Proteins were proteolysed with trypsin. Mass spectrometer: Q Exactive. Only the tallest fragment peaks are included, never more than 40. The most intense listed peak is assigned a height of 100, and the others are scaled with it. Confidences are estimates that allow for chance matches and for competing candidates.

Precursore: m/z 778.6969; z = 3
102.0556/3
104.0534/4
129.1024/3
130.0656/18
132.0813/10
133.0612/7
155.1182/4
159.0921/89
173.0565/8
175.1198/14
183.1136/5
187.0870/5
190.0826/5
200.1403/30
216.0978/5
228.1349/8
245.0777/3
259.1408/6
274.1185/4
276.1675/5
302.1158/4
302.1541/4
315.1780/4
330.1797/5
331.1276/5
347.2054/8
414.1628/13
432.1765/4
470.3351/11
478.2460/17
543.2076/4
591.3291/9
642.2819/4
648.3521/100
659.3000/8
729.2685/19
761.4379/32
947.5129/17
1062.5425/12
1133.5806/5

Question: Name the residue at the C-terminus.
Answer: R = arginine.

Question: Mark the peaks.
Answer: y1 +R at 175.1198 | y2 +T at 276.1675 | y3 +A at 347.2054 | y4 +M at 478.2460 | y5 +I at 591.3291 | y6 +G at 648.3521 | y7 +I at 761.4379 | y8 +W at 947.5129 | y9 +D at 1062.5425 | y10 +A at 1133.5806 | b2 +NI at 228.1349 | b6 at 659.3000 | y2-17 at 259.1408 | y3-17 at 330.1797 | a2 at 200.1403 | internal NT at 216.0978 | internal DE at 245.0777 | internal DW-28 at 274.1185 | internal DW at 302.1158 | internal GIM at 302.1541 | internal TDN at 331.1276 | internal PSND at 414.1628 | internal TDNT at 432.1765 | internal PSNDE at 543.2076 | imm E at 102.0556 | imm M at 104.0534 | imm W at 159.0921

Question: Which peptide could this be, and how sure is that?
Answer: NITDNTPSNDEADWIGIMATR
Probability correct: 0.99

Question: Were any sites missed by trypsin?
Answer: Zero missed sites.